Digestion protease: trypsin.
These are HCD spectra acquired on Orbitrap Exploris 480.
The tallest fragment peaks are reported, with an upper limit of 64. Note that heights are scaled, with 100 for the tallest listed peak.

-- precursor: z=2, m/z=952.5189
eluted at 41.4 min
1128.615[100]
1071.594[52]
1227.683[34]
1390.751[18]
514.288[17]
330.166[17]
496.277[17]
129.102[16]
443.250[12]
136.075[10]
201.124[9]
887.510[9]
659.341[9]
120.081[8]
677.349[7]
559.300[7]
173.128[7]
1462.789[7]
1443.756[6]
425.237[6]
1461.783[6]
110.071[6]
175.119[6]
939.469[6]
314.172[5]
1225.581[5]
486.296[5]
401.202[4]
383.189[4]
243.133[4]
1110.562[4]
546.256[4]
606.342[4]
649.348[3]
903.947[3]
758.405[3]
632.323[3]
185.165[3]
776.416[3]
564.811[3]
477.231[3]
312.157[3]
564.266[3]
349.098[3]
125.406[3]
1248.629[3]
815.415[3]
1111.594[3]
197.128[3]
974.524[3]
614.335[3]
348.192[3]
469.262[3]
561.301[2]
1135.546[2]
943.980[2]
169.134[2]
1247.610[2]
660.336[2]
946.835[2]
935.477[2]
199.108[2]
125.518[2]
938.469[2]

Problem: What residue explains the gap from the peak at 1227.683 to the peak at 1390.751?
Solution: A gap of 163.068 fits tyrosine (Y), residue mass 163.063.

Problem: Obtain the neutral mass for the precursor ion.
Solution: That works out to 1903.023 Da: (m/z − 1.00728) × 2.

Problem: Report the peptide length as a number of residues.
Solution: Number of residues: 18.

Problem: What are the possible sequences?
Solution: SIELAYVGPSPAINAFVR
Chance of being right: 99%

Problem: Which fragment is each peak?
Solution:
* 1128.615 = y11
* 1071.594 = y10
* 1227.683 = y12
* 1390.751 = y13
* 514.288 = b5
* 330.166 = b3
* 496.277 = b5-18
* 443.250 = b4
* 136.075 = imm Y
* 201.124 = b2
* 887.510 = y8
* 659.341 = b6-18
* 120.081 = imm F
* 677.349 = b6
* 173.128 = a2
* 1462.789 = y14 M+1
* 425.237 = b4-18
* 1461.783 = y14
* 175.119 = y1
* 314.172 = int ELA
* 243.133 = int IE
* 606.342 = y5
* 758.405 = b7-18
* 776.416 = b7
* 564.811 = y11^2
* 477.231 = int ELAY
* 312.157 = b3-18
* 1111.594 = y11-17
* 348.192 = int LAY

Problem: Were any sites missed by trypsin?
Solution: Zero missed sites.

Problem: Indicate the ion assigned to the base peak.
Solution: Assignment for m/z 1128.615: y11, i.e. the last 11 residues (GPSPAINAFVR), charge 1+.

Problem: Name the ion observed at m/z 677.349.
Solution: The identity of the m/z 677.349 peak is b6: the first 6 residues (SIELAY), charge 1+.

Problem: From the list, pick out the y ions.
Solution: y1, y5, y8, y10, y11, y12, y13 and y14.